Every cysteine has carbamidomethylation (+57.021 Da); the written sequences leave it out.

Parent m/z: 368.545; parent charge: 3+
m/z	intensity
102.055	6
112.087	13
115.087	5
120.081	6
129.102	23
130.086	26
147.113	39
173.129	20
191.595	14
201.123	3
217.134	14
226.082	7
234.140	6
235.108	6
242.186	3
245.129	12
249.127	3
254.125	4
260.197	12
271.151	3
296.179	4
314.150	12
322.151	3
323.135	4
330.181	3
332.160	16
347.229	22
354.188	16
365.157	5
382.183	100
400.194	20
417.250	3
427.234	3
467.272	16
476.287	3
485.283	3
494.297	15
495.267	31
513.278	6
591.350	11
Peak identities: 147.11 [y1+], 260.20 [y2+], 347.23 [y3+], 494.30 [y4+], 591.35 [y5+], 296.18 [y5++], 400.19 [b3+], 513.28 [b4+], 129.10 [y1-H2O+], 130.09 [y1-NH3+], 242.19 [y2-H2O+], 476.29 [y4-H2O+], 226.08 [b2-H2O+], 382.18 [b3-H2O+], 191.60 [b3-H2O++], 495.27 [b4-H2O+], 102.06 [a1+], 485.28 [a4+], 173.13 [SI-CO internal], 201.12 [SI internal], 217.13 [PF-CO internal], 235.11 [FS internal], 245.13 [PF internal], 271.15 [NR internal], 314.15 [PFS-H2O internal], 332.16 [PFS internal], 112.09 [immonium R-NH3], 120.08 [immonium F]
Suggested sequence: ENRLPFSIK (99%)
Matched intensity: 87% | Bond coverage: 6 of 8 | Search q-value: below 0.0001 | Species: Mus musculus | Observed mass: 1102.613 Da

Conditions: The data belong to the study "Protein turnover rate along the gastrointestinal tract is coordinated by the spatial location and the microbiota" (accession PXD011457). Sample origin: Mus musculus. Protein cleavage by trypsin. Note that fragmentation was by HCD.